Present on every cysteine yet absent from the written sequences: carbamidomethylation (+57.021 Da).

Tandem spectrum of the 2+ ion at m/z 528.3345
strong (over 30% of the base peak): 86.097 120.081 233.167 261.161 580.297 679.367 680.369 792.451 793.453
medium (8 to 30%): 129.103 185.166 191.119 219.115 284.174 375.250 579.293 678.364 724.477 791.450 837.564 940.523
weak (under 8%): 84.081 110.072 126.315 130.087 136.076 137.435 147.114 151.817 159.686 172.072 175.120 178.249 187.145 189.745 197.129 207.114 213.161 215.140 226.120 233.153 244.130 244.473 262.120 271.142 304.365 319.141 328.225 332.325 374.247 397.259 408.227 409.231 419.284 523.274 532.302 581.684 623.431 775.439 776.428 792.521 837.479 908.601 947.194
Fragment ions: 84.081 = imm K-NH3, 86.097 = imm L/I, 110.072 = imm H, 120.081 = imm F, 129.103 = y(1)-H2O+, 130.087 = y(1)-NH3+, 147.114 = y(1)+, 191.119 = a(2)+, 219.115 = b(2)+, 284.174 = y(2)+, 328.225 = int(LTL), 397.259 = y(3)+, 419.284 = y(7)++, 623.431 = y(5)+, 724.477 = y(6)+, 837.564 = y(7)+, 908.601 = y(8)+
Peptide: FALTLLIHK (99%)
Modifications: none | Monoisotopic mass: 1054.6539 Da | Mass error: +0.5 ppm | Share of listed intensity explained: 36% | Observed mass: 1054.654 Da

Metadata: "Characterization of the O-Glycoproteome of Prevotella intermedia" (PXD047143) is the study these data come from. Material from Prevotella intermedia ATCC 25611 = DSM 20706 was analysed. The sample: strain: ATCC 25611. Peptides were produced with trypsin as the protease. For these measurements the instrument was Orbitrap Fusion Lumos.